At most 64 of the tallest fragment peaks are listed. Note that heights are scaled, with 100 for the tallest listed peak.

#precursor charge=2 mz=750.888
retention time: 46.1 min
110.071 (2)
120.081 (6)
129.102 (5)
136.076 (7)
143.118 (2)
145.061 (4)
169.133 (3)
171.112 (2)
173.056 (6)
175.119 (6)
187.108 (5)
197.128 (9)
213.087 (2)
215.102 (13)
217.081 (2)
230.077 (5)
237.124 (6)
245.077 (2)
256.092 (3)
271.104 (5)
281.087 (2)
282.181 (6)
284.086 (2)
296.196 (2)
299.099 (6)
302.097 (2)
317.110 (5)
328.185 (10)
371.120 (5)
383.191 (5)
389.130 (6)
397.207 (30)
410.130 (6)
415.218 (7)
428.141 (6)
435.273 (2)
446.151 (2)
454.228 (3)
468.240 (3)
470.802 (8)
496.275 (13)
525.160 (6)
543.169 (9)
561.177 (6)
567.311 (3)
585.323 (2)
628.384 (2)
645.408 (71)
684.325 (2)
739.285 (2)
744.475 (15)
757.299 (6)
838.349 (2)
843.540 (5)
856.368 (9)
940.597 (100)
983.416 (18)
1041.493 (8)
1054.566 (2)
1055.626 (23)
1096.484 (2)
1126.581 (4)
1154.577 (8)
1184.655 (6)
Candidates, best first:
- GDGSEDPVVPLFIR	secure
PTMs: none | Elemental formula: C67H105N17O22 | Theoretical neutral mass: 1499.7620 Da | Matched intensity: 63% | Cleavages seen: 10 of 13 | From protein: NADPH--cytochrome P450 reductase (NEZAVI_LOCUS8780, A0A9P0HBP7) | Protein's organism: Nezara viridula | Order taken from the database: G1-D2, P10-L11, F12-I13
Matched peaks:
y1 175.12
y3 435.27
y5 645.41
y6 744.48
y7 843.54
y8 940.60
y8++ 470.80
y9 1055.63
y10 1184.66
b2 173.06
b3 230.08
b4 317.11
b5 446.15
b6 561.18
b8 757.30
b9 856.37
y5-NH3 628.38
b4-H2O 299.10
b5-H2O 428.14
b6-H2O 543.17
b8-H2O 739.29
b9-H2O 838.35
a2 145.06
internal PV-CO 169.13
internal PV 197.13
internal DP 213.09
internal SE 217.08
internal ED 245.08
internal PVV 296.20
internal DGSE 389.13
immonium F 120.08

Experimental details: Species of origin: Nezara viridula. Salivary gland proteomes of two phytophagous stink bugs, the invasive brown marmorated stink bug and the native southern green stink bug, were characterised by LC-MS/MS to compare salivary protein functions relevant to plant-insect interactions. This part of the dataset holds the southern green stink bug sample. Sample conditions: material: salivary glands; sex and stage: mature female; extract: soluble protein extract, trypsin digest. The protein sample was treated with trypsin for digestion. The measurements were made on Q Exactive Plus.